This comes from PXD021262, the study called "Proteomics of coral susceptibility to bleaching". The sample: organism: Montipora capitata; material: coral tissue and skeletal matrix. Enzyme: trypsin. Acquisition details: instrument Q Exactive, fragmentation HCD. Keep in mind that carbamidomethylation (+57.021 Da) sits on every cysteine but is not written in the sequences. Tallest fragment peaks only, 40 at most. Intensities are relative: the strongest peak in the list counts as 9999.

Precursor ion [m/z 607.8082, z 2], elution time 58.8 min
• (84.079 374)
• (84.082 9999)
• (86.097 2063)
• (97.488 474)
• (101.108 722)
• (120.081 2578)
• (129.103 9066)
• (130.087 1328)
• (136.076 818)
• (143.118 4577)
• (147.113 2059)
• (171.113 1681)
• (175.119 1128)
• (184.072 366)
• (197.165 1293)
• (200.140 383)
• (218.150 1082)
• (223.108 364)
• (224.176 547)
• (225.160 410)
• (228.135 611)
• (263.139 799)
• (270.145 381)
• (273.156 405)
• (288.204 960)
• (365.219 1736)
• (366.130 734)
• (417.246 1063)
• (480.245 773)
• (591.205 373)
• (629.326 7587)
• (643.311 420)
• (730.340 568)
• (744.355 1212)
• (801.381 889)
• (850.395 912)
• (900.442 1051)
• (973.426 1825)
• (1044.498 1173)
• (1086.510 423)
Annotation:
84.082,K-17 immonium
129.103,y1-18
120.081,F immonium
86.097,L/I immonium
147.113,y1
973.426,y9
365.219,y3
130.087,y1-17
218.150,y2
850.395,b8
801.381,y7
136.076,Y immonium
480.245,y4
366.130,internal SYN[+0.9840]
101.108,a1
730.340,y6
224.176,b2-18
1086.510,y10
643.311,y5
225.160,b2-17
200.140,y2-18
Best hit: KLGDASYN[+0.9840]FAK [confident, 99%]
Modified residues: deamidation on N8 | Formula: C55H83N13O18 | Precursor mass error: +3.2 ppm | Explained intensity: 60% | Cleavages seen: 9 of 10 | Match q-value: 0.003 | Precursor neutral mass: 1213.602 Da | Order not fixed by the main ion series: G3-D4